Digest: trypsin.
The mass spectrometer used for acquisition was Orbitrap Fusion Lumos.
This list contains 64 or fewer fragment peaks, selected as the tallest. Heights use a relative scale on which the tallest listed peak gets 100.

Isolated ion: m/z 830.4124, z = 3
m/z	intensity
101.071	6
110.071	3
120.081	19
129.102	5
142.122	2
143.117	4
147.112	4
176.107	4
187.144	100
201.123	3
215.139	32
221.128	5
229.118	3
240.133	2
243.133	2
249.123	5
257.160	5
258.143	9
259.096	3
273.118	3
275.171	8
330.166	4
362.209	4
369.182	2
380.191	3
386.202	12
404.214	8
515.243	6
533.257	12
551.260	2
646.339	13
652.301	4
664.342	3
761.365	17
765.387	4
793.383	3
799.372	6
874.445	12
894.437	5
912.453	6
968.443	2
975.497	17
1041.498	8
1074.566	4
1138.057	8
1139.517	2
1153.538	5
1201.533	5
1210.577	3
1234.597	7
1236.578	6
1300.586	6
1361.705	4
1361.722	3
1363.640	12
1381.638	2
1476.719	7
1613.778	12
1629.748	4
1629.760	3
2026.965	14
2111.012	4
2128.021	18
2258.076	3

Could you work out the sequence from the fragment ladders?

Precursor at m/z 830.4124 and 3+, hence neutral mass 2488.215 Da.

Series: y; read from: C-terminus; start: water plus a proton (19.018):
y1 147.112: +128.094 = K
y2 275.171: +128.059 = Q
y3 404.214: +129.043 = E
y4 533.257: +129.043 = E
y5 646.339: +113.082 = L/I
y6 761.365: +115.026 = D
y7 874.445: +113.080 = L/I
y8 975.497: +101.052 = T
y9 1074.566: +99.069 = V
y10 1234.597: +160.031 = C(+57.02)
y11 1363.640: +129.043 = E
y12 1476.719: +113.079 = L/I
y13 1613.778: +137.059 = H
y ion 2026.965: +413.187 = a stretch of undetermined residues
y ion 2128.021: +101.056 = T
Last y -> MH+ (whole peptide): 361.20 = a stretch of undetermined residues

Take a proton (1.007) as the start and read the b series from the N-terminus:
b2 215.139: +214.132 = perhaps L/I + T (order unknown)
b3 362.209: +147.070 = F

The steps fix <214.132>FT<413.187>HLEC(cam)VTLDLEEQK, where a mass stands for residues that they leave open. L is written for L/I.

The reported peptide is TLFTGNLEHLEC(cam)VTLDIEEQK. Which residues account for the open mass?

TL weighs 214.132, for the gap of 214.132.
GNLE weighs 413.191, for the gap of 413.187.
The whole peptide comes to 2488.216 Da, against 2488.215 measured.

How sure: 99%
Marked peaks:
y1: 147.112
y2: 275.171
y3: 404.214
y4: 533.257
y5: 646.339
y6: 761.365
y7: 874.445
y8: 975.497
y9: 1074.566
y10: 1234.597
y11: 1363.640
y12: 1476.719
y13: 1613.778
y17: 2026.965
y18: 2128.021
y19++: 1138.057
b2: 215.139
b3: 362.209
y1-H2O: 129.102
y2-H2O: 257.160
y2-NH3: 258.143
y3-H2O: 386.202
y4-H2O: 515.243
y19-NH3: 2258.076
a2: 187.144
internal VT: 201.123
internal FT-CO: 221.128
internal LD: 229.118
internal LE: 243.133
internal FT: 249.123
internal TGN: 273.118
internal TLD: 330.166
internal LEH: 380.191
imm(Q): 101.071
imm(H): 110.071
imm(F): 120.081